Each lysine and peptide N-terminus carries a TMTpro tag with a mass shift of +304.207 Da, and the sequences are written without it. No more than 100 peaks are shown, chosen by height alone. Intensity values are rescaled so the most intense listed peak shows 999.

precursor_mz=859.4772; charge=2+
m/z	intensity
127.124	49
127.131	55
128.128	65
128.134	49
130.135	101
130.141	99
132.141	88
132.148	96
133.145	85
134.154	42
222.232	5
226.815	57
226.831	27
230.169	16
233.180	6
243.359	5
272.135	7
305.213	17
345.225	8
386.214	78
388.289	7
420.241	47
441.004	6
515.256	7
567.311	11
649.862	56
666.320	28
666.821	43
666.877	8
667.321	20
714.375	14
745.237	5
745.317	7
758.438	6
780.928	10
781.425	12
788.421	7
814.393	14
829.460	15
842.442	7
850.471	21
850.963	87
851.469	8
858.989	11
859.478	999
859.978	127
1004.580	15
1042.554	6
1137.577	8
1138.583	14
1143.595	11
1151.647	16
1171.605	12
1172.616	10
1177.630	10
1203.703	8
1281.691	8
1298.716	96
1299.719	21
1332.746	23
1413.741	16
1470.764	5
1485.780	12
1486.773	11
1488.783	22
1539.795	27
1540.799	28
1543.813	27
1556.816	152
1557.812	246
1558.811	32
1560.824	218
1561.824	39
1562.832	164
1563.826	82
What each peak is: 859.478 = p²⁺ | 859.978 = p²⁺ isotope | 130.135 = reporter | 130.141 = reporter | 1298.716 = y8 | 132.148 = reporter | 132.141 = reporter | 850.963 = p-NH3²⁺ | 133.145 = reporter | 386.214 = y3 | 128.128 = reporter | 649.862 = y8²⁺ | 127.131 = reporter | 127.124 = reporter | 128.134 = reporter | 420.241 = b1 | 134.154 = reporter | 1332.746 = b6 | 1299.719 = y8 isotope | 850.471 = p-H2O²⁺ | 305.213 = tag ion | 1151.647 = y7 | 1004.580 = y6 | 714.375 = b3 | 567.311 = b2 | 1203.703 = b5 | 851.469 = p-NH3²⁺ isotope | 1281.691 = y8-NH3 | 666.877 = b6²⁺ | 515.256 = y4 | 272.135 = y2-NH3
Best match: DFFGKEPNR 0.99
Modified residues: only the fixed ones
Chemical formula: C66[13C]14H122N16[15N]4O21
Calculated monoisotopic mass: 1716.9444 Da
Precursor error: -2.7 ppm
Explained intensity: 62%
Bonds covered: 5 of 8
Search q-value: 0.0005
Protein match: Chaperone protein DnaK (dnaK, Q6MNF8)
Position in protein: 347-355
Protein's organism: Bdellovibrio bacteriovorus

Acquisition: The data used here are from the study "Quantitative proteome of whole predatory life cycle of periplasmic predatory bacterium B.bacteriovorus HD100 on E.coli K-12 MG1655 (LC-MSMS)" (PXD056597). Taxon: Bdellovibrio bacteriovorus HD100. Conditions of this sample: strain: HD100 and K-12 MG1655; material: cell pellet; genotype: wild type; medium: Ca/HEPES buffer. The proteins were cleaved with trypsin. The data come from Orbitrap Fusion Lumos.